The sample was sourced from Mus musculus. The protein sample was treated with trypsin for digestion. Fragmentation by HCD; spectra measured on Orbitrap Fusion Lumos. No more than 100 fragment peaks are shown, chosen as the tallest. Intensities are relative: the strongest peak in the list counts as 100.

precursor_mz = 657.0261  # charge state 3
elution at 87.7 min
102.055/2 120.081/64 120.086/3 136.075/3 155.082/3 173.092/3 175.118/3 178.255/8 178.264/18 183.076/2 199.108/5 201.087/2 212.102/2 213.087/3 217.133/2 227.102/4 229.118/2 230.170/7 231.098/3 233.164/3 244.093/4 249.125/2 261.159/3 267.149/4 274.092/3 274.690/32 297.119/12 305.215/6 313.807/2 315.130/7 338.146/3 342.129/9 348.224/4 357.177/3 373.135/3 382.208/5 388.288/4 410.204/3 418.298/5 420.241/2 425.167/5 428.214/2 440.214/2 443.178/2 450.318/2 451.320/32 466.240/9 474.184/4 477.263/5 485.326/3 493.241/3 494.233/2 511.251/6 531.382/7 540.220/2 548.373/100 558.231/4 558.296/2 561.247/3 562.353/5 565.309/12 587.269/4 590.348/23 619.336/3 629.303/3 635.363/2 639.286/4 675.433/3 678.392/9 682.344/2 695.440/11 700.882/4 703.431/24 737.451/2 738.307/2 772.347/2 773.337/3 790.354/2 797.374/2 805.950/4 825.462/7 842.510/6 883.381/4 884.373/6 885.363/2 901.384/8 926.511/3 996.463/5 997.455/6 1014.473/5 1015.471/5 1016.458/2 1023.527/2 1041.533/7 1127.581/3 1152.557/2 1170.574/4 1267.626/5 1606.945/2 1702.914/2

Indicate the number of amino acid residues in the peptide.
The peptide is 14 residues long.

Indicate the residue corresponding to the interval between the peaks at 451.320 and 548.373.
Gap: 97.053 | Match: proline (P) | Residue mass: 97.053

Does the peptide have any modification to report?
Yes, it is modified: a TMTpro tag on K14.

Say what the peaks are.
m/z 451.320: y1
m/z 548.373: y2
m/z 274.690: y2++
m/z 695.440: y3
m/z 348.224: y3++
m/z 842.510: y4
m/z 201.087: b2
m/z 315.130: b3
m/z 428.214: b4
m/z 773.337: b7
m/z 901.384: b8
m/z 1014.473: b9
m/z 183.076: b2-H2O
m/z 297.119: b3-H2O
m/z 410.204: b4-H2O
m/z 511.251: b5-H2O
m/z 883.381: b8-H2O
m/z 996.463: b9-H2O
m/z 997.455: b9-NH3
m/z 102.055: a1
m/z 173.092: a2
m/z 213.087: internal TE-H2O
m/z 231.098: internal TE
m/z 233.164: internal LF-CO
m/z 244.093: internal DQ
m/z 261.159: internal LF
m/z 357.177: internal DQI
m/z 373.135: internal EDQ
m/z 474.184: internal TEDQ
m/z 120.081: imm(F)
m/z 305.215: whole tag
m/z 1015.471: b9 M+1

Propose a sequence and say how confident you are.
EANLTEDQILFFPK[TMTpro]
How sure: 99%
Other candidates: none

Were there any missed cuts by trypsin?
No missed cleavages.

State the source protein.
Complement component C8 gamma chain (C8g, Q8VCG4), residues 171 to 184.

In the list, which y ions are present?
y1, y2, y3 and y4.